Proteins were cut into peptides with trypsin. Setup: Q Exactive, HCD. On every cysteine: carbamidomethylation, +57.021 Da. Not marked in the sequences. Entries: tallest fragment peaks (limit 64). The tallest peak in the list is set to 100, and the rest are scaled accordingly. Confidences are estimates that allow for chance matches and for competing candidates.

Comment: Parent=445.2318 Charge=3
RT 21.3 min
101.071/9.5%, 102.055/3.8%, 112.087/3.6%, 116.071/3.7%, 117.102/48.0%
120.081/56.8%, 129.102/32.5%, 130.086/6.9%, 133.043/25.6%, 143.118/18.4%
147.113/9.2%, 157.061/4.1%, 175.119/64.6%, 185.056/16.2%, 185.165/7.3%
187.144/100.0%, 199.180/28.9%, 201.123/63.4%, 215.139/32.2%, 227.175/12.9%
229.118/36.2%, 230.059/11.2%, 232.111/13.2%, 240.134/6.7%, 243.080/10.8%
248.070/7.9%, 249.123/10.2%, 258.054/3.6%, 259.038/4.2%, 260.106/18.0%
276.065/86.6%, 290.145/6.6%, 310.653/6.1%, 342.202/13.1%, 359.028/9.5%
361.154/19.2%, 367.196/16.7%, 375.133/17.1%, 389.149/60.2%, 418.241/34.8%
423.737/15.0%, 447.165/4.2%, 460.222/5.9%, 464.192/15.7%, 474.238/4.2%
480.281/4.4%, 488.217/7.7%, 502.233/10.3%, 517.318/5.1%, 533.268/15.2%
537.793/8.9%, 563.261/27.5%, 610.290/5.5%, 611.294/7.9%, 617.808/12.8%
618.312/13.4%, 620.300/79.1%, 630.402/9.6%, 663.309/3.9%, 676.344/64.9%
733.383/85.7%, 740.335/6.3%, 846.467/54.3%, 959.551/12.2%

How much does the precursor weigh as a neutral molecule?
By the relation M = (m/z − 1.00728) × 3, M is 1332.674 Da.

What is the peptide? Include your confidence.
#1 VCDIILSDKDR [very high]

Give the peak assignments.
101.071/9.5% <?>, 102.055/3.8% <?>, 112.087/3.6% <imm. R-NH3>, 116.071/3.7% <?>, 117.102/48.0% <?>
120.081/56.8% <?>, 129.102/32.5% <?>, 130.086/6.9% <?>, 133.043/25.6% <imm. C(cam)>, 143.118/18.4% <?>
147.113/9.2% <?>, 157.061/4.1% <?>, 175.119/64.6% <y1>, 185.056/16.2% <?>, 185.165/7.3% <?>
187.144/100.0% <?>, 199.180/28.9% <?>, 201.123/63.4% <?>, 215.139/32.2% <?>, 227.175/12.9% <?>
229.118/36.2% <?>, 230.059/11.2% <?>, 232.111/13.2% <a2>, 240.134/6.7% <?>, 243.080/10.8% <?>
248.070/7.9% <?>, 249.123/10.2% <?>, 258.054/3.6% <?>, 259.038/4.2% <?>, 260.106/18.0% <b2>
276.065/86.6% <?>, 290.145/6.6% <y2>, 310.653/6.1% <y5²⁺>, 342.202/13.1% <DII internal>, 359.028/9.5% <?>
361.154/19.2% <?>, 367.196/16.7% <y6²⁺>, 375.133/17.1% <b3>, 389.149/60.2% <CDI internal>, 418.241/34.8% <y3>
423.737/15.0% <y7²⁺>, 447.165/4.2% <?>, 460.222/5.9% <a4>, 464.192/15.7% <?>, 474.238/4.2% <?>
480.281/4.4% <y8²⁺>, 488.217/7.7% <b4>, 502.233/10.3% <CDII internal>, 517.318/5.1% <?>, 533.268/15.2% <y4>
537.793/8.9% <y9²⁺>, 563.261/27.5% <?>, 610.290/5.5% <?>, 611.294/7.9% <?>, 617.808/12.8% <y10²⁺>
618.312/13.4% <y10²⁺ 13C>, 620.300/79.1% <y5>, 630.402/9.6% <?>, 663.309/3.9% <?>, 676.344/64.9% <?>
733.383/85.7% <y6>, 740.335/6.3% <?>, 846.467/54.3% <y7>, 959.551/12.2% <y8>

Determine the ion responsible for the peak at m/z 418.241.
The peak at m/z 418.241 comes from y3, that is, the last 3 residues (KDR), charge 1+.